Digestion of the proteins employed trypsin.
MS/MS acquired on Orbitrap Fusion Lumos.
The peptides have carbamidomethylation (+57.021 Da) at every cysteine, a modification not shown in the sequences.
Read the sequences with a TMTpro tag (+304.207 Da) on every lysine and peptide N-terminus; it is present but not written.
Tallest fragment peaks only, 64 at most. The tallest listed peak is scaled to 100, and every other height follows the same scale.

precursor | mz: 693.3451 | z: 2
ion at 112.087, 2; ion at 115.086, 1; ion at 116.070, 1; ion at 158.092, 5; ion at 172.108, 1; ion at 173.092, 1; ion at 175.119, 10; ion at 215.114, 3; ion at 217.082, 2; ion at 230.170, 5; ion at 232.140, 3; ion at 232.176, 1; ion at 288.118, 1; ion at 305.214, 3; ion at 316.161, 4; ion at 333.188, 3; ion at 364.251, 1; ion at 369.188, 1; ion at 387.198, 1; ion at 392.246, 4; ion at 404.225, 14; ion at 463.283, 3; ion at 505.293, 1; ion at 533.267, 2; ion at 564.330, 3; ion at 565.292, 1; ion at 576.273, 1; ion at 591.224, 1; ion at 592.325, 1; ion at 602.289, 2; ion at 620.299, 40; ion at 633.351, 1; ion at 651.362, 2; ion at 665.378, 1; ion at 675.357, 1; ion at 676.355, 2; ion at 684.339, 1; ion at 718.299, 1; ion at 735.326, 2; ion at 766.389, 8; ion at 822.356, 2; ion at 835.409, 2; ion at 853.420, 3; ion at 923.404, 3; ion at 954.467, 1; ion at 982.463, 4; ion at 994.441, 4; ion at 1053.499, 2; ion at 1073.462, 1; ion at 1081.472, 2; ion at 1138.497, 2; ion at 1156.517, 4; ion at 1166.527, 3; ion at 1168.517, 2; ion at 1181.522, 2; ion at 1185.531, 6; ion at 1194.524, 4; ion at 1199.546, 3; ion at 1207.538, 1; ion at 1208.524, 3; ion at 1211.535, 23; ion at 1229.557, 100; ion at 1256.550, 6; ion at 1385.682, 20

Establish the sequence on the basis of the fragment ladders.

Taking the precursor at m/z 693.3451 with its charge of 2+, we get a neutral mass of 1384.676 Da.

y series read C-terminus first; origin at water plus a proton (19.018):
y1 175.119: +156.101 = R
y2 232.140: +57.021 = G
y3 333.188: +101.048 = T
y4 404.225: +71.037 = A
y5 533.267: +129.042 = E
y6 620.299: +87.032 = S
y7 735.326: +115.027 = D
y8 822.356: +87.030 = S
y9 923.404: +101.048 = T
y10 994.441: +71.037 = A
Subtract the last y ion from the whole peptide (MH+): 391.24 = S with the terminal +304.21

b series | from N-terminus | start H+ (1.007):
b1 392.246: +391.239 = S with the terminal +304.21
b2 463.283: +71.037 = A
b3 564.330: +101.047 = T
b4 651.362: +87.032 = S
b5 766.389: +115.027 = D
b6 853.420: +87.031 = S
b7 982.463: +129.043 = E
b8 1053.499: +71.036 = A
What is left from the last b ion to MH+ less water: 314.17 = residues left unassigned

Result: SATSDSEATGR, 1384.675 Da (calculated).

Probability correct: 0.99
Annotated peaks: {"175.119": "y1+", "232.140": "y2+", "333.188": "y3+", "404.225": "y4+", "533.267": "y5+", "620.299": "y6+", "735.326": "y7+", "822.356": "y8+", "923.404": "y9+", "994.441": "y10+", "392.246": "b1+", "463.283": "b2+", "564.330": "b3+", "651.362": "b4+", "766.389": "b5+", "853.420": "b6+", "982.463": "b7+", "1053.499": "b8+", "158.092": "y1-NH3+", "215.114": "y2-NH3+", "316.161": "y3-NH3+", "387.198": "y4-NH3+", "602.289": "y6-H2O+", "718.299": "y7-NH3+", "633.351": "b4-H2O+", "835.409": "b6-H2O+", "364.251": "a1+", "954.467": "a7+", "684.339": "precursor-H2O++", "1385.682": "precursor+", "288.118": "internal SEA", "112.087": "imm R-NH3", "305.214": "whole tag"}